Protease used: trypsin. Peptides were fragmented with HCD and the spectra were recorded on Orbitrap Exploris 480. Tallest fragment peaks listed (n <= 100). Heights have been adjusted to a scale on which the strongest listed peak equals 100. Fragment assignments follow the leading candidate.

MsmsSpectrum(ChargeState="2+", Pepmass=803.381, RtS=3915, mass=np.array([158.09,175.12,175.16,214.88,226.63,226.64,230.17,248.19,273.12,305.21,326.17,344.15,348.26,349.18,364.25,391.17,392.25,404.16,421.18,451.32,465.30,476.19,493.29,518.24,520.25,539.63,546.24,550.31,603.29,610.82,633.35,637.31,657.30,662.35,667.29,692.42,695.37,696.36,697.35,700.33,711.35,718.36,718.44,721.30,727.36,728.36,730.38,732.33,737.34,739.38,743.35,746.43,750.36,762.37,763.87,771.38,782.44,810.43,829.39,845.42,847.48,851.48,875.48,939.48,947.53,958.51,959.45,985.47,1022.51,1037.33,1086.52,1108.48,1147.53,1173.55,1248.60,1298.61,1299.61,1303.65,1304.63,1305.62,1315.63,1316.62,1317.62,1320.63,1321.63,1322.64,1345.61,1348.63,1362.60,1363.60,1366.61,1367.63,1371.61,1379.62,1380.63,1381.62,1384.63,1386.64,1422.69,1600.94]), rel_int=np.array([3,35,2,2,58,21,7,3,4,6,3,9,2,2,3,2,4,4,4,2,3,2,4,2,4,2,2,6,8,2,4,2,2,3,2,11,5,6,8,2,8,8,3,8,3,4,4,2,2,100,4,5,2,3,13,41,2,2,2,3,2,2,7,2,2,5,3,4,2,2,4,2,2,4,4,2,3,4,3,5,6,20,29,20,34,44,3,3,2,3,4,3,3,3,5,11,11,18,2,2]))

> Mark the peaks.
175.12 -> y1 | 421.18 -> y3 | 520.25 -> y4 | 667.29 -> y5 | 392.25 -> b1 | 493.29 -> b2 | 550.31 -> b3 | 697.35 -> b4 | 810.43 -> b5 | 939.48 -> b6 | 1086.52 -> b7 | 1316.62 -> b9 | 158.09 -> y1-17 | 273.12 -> y2-17 | 404.16 -> y3-17 | 603.29 -> y5-64 | 732.33 -> y6-64 | 845.42 -> y7-64 | 633.35 -> b4-64 | 746.43 -> b5-64 | 875.48 -> b6-64 | 1022.51 -> b7-64 | 1298.61 -> b9-18 | 364.25 -> a1 | 465.30 -> a2 | 782.44 -> a5 | 771.38 -> precursor-64(2+) | 305.21 -> whole tag | 1317.62 -> b9 isotope

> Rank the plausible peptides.
[+304.2071]-STGM[+15.9949]IEM[+15.9949]VMDR
How sure: confident

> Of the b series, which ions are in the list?
b1, b2, b3, b4, b5, b6, b7 and b9.

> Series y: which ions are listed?
y1, y3, y4 and y5.

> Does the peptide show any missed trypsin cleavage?
It has none.